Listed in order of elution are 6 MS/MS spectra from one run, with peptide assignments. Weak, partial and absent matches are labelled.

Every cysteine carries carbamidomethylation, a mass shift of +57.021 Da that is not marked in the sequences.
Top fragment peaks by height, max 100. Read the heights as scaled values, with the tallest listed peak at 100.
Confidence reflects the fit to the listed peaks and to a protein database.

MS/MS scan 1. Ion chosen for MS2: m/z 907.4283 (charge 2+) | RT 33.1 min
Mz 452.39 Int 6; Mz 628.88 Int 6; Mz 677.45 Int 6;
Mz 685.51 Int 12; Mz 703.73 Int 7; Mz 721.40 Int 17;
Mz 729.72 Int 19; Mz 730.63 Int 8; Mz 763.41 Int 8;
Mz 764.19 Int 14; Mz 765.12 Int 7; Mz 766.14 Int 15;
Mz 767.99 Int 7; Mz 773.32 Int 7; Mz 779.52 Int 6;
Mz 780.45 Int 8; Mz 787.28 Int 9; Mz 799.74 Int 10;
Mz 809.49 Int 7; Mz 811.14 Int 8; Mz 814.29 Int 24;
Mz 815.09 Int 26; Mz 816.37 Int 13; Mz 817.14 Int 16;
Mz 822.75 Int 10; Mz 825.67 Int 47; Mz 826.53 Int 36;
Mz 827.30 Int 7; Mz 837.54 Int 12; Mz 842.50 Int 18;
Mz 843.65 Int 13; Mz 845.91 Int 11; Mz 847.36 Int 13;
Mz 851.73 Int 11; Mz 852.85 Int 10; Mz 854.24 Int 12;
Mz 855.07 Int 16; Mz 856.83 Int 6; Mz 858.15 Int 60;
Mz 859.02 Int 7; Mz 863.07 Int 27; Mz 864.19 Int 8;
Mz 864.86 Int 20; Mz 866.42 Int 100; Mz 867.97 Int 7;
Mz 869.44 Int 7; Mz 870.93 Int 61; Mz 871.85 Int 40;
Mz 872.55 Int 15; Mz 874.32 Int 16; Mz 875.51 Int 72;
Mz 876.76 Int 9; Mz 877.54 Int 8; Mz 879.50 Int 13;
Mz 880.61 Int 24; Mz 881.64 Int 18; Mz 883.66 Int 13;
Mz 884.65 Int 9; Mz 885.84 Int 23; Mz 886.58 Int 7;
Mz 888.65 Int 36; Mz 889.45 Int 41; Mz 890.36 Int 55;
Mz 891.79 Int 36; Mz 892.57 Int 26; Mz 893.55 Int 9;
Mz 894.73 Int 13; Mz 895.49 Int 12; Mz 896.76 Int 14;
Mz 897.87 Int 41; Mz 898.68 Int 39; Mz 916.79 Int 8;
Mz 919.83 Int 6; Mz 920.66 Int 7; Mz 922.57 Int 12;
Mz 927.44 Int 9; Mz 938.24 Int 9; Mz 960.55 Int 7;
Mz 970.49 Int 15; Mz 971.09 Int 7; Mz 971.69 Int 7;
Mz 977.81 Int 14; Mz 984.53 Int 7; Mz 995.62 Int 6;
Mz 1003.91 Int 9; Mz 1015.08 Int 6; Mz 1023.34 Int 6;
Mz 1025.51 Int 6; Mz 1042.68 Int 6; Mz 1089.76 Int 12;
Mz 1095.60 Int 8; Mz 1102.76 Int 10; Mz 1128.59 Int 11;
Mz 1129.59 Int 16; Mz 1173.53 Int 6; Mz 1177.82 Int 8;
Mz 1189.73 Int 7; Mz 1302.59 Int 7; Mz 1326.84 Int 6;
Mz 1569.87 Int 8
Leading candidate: no peptide assigned

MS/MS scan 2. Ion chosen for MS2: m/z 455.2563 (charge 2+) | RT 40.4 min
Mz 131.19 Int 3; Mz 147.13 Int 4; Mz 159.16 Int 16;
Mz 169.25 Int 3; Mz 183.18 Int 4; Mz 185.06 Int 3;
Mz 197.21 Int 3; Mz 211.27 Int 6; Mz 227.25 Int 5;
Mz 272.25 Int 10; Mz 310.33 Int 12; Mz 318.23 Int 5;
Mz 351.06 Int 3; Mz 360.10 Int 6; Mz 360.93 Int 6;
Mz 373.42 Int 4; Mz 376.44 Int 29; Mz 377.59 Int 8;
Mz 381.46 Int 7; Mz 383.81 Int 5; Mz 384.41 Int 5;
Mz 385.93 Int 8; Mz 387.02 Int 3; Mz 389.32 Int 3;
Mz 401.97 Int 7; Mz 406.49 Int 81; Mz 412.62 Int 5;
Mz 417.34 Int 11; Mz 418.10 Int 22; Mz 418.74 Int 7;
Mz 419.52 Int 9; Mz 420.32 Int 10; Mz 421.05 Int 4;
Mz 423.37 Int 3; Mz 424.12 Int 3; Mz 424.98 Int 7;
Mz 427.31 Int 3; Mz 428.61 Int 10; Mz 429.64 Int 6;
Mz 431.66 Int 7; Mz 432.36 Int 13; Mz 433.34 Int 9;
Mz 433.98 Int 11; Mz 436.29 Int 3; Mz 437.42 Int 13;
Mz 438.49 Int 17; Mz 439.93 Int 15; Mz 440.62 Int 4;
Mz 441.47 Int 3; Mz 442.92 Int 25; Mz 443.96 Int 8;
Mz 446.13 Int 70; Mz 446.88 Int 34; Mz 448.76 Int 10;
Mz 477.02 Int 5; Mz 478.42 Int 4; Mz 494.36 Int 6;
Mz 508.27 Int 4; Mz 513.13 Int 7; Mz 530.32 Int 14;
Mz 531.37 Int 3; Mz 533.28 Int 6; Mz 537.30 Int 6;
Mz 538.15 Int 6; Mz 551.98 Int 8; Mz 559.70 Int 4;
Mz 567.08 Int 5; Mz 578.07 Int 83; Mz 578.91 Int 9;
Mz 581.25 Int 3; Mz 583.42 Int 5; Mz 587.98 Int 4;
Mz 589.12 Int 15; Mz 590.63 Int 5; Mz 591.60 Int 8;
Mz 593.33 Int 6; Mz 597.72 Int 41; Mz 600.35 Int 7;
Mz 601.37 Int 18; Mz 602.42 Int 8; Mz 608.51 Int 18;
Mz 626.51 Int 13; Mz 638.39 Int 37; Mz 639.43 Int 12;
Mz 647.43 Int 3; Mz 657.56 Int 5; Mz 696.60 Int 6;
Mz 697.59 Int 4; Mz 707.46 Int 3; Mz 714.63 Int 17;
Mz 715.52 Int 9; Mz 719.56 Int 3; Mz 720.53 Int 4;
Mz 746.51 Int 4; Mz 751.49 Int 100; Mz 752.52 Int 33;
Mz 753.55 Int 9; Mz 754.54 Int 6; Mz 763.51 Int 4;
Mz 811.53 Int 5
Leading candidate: SALTNIYK
Conf.: 0.70
Fragment matches: 131.19 a2+, 147.13 y1+, 159.16 b2+, 272.25 b3+, 310.33 y2+, 376.44 y6++, 423.37 y3+, 446.13 prec-H2O++, 537.30 y4+, 583.42 b6-NH3+, 600.35 b6+, 638.39 y5+, 639.43 y5+ isotope, 746.51 b7-NH3+, 751.49 y6+, 752.52 y6+ isotope, 763.51 b7+

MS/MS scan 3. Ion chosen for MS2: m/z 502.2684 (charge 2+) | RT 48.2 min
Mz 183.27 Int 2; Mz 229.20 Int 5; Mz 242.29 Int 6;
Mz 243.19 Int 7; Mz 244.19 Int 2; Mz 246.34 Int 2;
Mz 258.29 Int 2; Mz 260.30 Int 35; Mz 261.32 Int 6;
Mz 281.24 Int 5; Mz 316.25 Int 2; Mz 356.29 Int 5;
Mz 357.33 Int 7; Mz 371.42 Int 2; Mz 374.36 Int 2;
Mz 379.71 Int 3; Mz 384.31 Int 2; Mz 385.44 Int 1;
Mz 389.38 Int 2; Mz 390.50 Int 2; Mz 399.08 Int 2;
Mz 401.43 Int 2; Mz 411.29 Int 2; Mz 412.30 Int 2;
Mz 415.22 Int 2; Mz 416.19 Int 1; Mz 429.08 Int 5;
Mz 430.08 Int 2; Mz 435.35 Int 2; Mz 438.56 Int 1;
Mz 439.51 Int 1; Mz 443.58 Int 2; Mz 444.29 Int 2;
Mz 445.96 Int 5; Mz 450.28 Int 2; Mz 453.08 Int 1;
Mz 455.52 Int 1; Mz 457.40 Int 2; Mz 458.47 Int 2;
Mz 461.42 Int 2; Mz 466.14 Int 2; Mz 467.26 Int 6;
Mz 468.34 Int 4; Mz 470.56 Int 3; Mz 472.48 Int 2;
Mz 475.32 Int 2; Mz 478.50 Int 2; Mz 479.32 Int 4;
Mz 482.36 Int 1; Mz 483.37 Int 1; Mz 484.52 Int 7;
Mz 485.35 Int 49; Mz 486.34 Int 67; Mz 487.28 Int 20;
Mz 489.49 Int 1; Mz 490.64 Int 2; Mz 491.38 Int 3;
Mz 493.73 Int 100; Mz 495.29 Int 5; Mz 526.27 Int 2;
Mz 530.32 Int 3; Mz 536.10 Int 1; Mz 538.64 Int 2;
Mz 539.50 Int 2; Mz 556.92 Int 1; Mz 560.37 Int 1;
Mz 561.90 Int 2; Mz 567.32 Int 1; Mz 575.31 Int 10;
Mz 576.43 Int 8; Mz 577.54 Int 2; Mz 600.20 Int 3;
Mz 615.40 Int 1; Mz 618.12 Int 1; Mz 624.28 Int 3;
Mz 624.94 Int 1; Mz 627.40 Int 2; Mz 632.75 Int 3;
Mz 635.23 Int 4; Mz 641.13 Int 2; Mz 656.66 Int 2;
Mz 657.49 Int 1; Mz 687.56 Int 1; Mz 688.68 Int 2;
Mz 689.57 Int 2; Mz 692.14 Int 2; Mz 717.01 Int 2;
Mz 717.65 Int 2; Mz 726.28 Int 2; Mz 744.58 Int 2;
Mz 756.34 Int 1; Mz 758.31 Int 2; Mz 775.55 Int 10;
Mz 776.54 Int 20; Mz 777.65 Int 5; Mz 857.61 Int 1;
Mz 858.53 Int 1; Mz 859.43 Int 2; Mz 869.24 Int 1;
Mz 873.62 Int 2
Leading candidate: LDSLADELK
Conf.: 0.75
Fragment matches: 229.20 b2+, 242.29 y2-H2O+, 243.19 y2-NH3+, 260.30 y2+, 316.25 b3+, 389.38 y3+, 411.29 b4-H2O+, 493.73 prec-H2O++, 575.31 y5+, 775.55 y7+

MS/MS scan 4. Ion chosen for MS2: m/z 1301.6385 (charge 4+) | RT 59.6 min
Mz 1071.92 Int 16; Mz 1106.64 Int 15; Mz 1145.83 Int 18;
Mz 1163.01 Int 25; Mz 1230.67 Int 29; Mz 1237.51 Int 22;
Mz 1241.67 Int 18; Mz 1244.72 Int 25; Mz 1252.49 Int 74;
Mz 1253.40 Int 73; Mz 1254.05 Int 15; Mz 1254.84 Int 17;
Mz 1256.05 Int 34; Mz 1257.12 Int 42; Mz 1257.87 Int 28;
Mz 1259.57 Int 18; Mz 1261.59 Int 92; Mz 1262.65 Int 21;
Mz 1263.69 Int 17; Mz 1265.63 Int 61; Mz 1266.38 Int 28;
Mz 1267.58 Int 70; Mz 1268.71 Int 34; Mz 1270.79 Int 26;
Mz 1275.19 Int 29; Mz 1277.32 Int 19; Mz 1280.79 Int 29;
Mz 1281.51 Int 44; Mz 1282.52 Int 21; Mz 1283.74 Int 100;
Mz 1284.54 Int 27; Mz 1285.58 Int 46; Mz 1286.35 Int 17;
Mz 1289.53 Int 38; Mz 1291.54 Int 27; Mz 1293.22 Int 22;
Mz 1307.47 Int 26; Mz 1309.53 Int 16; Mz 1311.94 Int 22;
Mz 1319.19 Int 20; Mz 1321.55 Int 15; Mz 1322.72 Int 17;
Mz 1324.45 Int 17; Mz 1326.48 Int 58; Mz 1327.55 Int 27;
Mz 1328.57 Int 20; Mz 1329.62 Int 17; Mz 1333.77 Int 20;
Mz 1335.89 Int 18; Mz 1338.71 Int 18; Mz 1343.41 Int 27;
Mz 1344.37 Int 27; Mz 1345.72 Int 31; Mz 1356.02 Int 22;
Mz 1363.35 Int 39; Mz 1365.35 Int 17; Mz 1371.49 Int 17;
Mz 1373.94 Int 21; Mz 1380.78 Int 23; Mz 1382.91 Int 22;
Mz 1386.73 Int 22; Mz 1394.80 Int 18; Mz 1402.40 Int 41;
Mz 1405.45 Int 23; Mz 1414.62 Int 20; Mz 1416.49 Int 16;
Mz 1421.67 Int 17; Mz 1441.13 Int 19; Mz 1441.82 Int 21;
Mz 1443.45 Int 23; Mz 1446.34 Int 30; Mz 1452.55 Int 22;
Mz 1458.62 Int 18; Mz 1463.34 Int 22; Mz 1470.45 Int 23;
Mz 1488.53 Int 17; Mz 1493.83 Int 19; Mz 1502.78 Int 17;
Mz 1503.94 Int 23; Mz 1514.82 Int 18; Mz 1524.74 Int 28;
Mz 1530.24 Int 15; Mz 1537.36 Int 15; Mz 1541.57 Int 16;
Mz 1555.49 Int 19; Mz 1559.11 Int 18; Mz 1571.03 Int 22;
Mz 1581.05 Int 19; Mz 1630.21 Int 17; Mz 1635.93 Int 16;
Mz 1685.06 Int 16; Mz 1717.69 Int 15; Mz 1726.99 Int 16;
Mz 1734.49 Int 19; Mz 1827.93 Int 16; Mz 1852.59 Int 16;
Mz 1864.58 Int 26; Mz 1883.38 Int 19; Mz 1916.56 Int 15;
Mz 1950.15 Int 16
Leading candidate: unknown

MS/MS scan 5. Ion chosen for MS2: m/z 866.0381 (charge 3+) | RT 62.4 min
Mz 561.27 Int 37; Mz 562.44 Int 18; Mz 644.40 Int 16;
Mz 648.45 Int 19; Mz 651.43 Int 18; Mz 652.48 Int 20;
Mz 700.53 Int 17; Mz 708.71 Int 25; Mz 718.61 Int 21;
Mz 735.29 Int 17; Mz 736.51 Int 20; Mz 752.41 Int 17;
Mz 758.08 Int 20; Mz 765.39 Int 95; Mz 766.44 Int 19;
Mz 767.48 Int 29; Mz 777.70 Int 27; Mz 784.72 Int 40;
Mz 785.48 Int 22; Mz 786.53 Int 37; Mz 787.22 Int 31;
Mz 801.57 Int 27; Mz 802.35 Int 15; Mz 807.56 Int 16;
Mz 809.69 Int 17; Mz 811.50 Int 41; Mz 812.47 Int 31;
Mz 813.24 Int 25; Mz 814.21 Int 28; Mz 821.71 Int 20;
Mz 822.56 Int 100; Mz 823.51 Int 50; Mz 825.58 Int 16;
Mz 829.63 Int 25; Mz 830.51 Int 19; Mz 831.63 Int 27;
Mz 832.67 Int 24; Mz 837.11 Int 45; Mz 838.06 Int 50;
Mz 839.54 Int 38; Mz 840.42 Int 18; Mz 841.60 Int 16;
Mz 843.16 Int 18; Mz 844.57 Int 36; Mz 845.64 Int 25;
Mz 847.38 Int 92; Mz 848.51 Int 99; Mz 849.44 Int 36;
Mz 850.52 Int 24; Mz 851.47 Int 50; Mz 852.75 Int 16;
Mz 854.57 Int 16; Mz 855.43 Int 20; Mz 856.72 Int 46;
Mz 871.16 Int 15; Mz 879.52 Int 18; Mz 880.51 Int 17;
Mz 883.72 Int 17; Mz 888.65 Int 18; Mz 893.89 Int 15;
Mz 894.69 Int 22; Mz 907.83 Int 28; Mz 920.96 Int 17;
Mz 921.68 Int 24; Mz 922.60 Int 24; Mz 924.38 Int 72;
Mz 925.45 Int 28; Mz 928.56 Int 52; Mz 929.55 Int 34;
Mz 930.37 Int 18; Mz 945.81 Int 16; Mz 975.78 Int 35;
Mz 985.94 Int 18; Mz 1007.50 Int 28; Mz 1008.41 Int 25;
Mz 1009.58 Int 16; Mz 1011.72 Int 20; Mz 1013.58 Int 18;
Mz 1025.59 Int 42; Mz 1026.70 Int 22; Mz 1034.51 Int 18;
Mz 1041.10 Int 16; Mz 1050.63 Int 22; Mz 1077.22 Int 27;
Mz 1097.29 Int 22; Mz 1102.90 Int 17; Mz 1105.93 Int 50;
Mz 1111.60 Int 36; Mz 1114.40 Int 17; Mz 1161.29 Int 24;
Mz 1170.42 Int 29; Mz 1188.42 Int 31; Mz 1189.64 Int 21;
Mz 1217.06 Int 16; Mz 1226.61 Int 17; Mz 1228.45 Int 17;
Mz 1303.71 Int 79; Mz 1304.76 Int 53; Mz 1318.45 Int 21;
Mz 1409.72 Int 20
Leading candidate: VCQEMYLTYGDGEEVGGM(+15.99)WVEK
Conf.: 0.99
Mods: oxidation on M18
Error: -1.7 ppm
Fragment matches: 561.27 y4+, 562.44 y4+ isotope, 648.45 b5+, 765.39 y6+, 766.44 y6+ isotope, 786.53 y14++, 811.50 b6+, 822.56 y7+, 823.51 y7+ isotope, 837.11 y15++, 921.68 y8+, 924.38 b7+, 925.45 b7+ isotope, 1007.50 b8-H2O+, 1025.59 b8+, 1026.70 b8+ isotope, 1050.63 y9+, 1111.60 b19++, 1161.29 b20++, 1188.42 b9+

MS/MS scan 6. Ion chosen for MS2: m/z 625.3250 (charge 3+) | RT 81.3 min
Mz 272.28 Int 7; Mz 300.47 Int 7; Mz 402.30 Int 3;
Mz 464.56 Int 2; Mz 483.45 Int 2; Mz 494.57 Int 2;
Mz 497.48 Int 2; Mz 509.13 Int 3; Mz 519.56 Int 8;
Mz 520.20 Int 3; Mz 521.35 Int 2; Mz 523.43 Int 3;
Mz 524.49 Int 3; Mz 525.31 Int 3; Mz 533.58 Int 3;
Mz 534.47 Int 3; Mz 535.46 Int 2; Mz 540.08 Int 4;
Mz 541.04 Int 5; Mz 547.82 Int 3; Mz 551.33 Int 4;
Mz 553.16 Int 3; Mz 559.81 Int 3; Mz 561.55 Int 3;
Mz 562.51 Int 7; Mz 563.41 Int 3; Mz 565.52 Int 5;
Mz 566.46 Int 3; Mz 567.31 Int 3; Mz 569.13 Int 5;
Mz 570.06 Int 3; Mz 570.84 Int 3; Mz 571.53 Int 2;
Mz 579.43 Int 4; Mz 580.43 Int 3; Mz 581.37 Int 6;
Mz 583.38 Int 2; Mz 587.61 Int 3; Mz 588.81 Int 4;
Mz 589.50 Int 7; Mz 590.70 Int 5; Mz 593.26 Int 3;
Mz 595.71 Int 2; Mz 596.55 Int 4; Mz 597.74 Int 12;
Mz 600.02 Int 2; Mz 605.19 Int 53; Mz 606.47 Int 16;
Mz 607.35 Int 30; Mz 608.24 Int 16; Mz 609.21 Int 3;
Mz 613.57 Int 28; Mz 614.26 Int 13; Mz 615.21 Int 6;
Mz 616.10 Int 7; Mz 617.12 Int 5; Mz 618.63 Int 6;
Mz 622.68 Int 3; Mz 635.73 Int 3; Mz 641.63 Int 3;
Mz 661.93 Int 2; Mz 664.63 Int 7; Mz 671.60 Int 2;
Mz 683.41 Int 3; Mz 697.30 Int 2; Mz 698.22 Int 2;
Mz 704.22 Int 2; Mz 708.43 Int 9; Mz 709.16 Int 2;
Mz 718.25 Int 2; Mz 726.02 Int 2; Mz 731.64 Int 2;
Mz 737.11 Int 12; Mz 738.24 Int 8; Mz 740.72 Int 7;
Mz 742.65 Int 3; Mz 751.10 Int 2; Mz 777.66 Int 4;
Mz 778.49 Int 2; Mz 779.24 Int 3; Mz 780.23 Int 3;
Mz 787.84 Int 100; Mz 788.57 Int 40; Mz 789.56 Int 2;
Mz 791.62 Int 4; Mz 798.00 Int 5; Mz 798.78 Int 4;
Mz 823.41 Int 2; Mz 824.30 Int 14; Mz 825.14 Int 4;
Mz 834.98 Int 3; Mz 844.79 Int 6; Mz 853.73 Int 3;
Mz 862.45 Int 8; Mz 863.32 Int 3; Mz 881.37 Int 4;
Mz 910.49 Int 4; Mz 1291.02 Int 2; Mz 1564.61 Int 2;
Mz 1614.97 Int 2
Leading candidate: no reliable match

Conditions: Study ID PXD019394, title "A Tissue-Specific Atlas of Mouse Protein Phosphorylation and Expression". Derived from Mus musculus. Experimental condition: run type: fraction series; material: brain; extract: whole proteome, in-gel tryptic digest; fraction: 1. Protease: trypsin. Instrument: LTQ Orbitrap (fragmentation by CID). The fragment scans are low resolution (about ±0.5 m/z).